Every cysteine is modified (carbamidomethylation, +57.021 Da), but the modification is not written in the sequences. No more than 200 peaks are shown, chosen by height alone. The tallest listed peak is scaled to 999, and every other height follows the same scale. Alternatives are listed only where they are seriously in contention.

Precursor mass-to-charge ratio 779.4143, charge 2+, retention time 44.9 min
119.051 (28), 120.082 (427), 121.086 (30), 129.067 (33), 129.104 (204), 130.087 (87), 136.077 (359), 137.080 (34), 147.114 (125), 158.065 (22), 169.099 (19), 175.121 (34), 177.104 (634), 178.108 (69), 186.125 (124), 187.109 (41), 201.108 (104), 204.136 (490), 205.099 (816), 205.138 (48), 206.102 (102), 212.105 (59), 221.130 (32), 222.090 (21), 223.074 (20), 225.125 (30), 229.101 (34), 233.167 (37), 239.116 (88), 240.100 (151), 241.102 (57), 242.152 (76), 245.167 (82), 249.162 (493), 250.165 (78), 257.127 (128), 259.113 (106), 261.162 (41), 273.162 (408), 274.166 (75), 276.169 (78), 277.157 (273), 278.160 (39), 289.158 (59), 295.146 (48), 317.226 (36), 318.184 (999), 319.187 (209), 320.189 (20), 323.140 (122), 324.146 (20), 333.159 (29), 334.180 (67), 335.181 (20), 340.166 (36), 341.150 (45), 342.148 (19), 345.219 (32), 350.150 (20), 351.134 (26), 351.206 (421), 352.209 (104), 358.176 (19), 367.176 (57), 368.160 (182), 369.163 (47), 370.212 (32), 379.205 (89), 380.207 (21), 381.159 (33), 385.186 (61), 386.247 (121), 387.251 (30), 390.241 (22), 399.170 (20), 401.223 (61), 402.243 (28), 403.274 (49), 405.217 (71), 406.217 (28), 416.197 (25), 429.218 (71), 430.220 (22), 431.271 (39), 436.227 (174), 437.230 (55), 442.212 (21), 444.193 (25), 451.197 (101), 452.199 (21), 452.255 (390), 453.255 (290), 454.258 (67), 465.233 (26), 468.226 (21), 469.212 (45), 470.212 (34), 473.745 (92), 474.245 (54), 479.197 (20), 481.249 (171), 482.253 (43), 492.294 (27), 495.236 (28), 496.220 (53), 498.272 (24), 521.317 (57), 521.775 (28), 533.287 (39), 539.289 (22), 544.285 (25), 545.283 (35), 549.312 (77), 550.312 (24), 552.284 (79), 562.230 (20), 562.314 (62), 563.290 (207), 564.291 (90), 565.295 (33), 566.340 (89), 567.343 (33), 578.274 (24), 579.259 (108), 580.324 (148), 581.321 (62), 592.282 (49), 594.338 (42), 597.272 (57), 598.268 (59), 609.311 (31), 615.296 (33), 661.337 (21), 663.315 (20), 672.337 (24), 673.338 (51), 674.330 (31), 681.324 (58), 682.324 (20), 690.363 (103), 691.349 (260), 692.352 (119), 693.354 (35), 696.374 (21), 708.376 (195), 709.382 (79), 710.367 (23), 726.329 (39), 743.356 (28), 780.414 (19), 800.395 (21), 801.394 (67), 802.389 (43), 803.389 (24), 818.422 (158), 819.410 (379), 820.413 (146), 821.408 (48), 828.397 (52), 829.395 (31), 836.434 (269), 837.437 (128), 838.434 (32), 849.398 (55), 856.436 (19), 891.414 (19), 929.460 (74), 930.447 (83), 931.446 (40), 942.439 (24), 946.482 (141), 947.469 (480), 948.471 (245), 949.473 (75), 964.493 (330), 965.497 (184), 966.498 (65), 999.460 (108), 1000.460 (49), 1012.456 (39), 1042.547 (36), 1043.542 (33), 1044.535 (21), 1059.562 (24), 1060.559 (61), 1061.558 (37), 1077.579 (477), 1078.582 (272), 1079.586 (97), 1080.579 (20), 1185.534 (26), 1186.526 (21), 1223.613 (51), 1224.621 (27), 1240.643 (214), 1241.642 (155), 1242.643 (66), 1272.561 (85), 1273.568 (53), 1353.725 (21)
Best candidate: GFLYLQQQQTFGK (confidence 99%)
Calculated mass: 1556.7987 Da; From protein: Docking protein 2 (DOK2, O60496); Position in protein: 9-21; Precursor neutral mass: 1556.814 Da; Residues the ladder does not order: G1-F2
Peak labels: 318.184 is b3, 205.099 is b2, 177.104 is a2, 249.162 is LY-CO internal, 204.136 is y2, 947.469 is y8-NH3, 1077.579 is y9, 120.082 is immonium F, 351.206 is y3, 452.255 is y4, 819.410 is y7-NH3, 136.077 is immonium Y, 964.493 is y8, 453.255 is a4, 277.157 is LY internal, 1078.582 is y9 M+1, 836.434 is y7, 691.349 is y6-NH3, 948.471 is y8-NH3 M+1, 1240.643 is y10, 319.187 is b3 M+1, 563.290 is y5-NH3, 129.104 is y1-H2O, 708.376 is y6, 965.497 is y8 M+1, 481.249 is b4, 818.422 is y7-H2O, 1241.642 is y10 M+1, 820.413 is y7-NH3 M+1, 946.482 is y8-H2O, 257.127 is QQ internal, 837.437 is y7 M+1, 147.114 is y1, 186.125 is y2-H2O, 692.352 is y6-NH3 M+1, 352.209 is y3 M+1, 690.363 is y6-H2O, 206.102 is b2 M+1, 1079.586 is y9 M+2, 473.745 is y8-H2O++, 564.291 is y5-NH3 M+1, 566.340 is a5, 130.087 is y1-NH3, 709.382 is y6 M+1, 250.165 is LY-CO internal M+1, 242.152 is LQ internal, 949.473 is y8-NH3 M+2, 405.217 is YLQ internal, 178.108 is a2 M+1, 334.180 is y3-NH3, 454.258 is a4 M+1, 1242.643 is y10 M+2, 966.498 is y8 M+2, 385.186 is QQQ internal, 1060.559 is y9-NH3, 474.245 is y8-H2O++ M+1, 1223.613 is y10-NH3, 205.138 is y2 M+1, 482.253 is b4 M+1, 594.338 is b5, 187.109 is y2-NH3, 261.162 is FL internal, 278.160 is LY internal M+1, 233.167 is FL-CO internal, 1061.558 is y9-NH3 M+1, 340.166 is QQT-H2O internal, 693.354 is y6-NH3 M+2, 137.080 is immonium Y M+1, 567.343 is a5 M+1, 565.295 is y5-NH3 M+2, 370.212 is LQQ internal, 838.434 is y7 M+2, 121.086 is immonium F M+1, 406.217 is YLQ internal M+1, 1224.621 is y10-NH3 M+1, 1059.562 is y9-H2O, 498.272 is LQQQ internal, 390.241 is LYL internal, 539.289 is y9++, 1353.725 is y11, 320.189 is b3 M+2, 1080.579 is y9 M+3, 335.181 is y3-NH3 M+1, 358.176 is QQT internal

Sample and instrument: Sample: Homo sapiens. Fragmentation | HCD.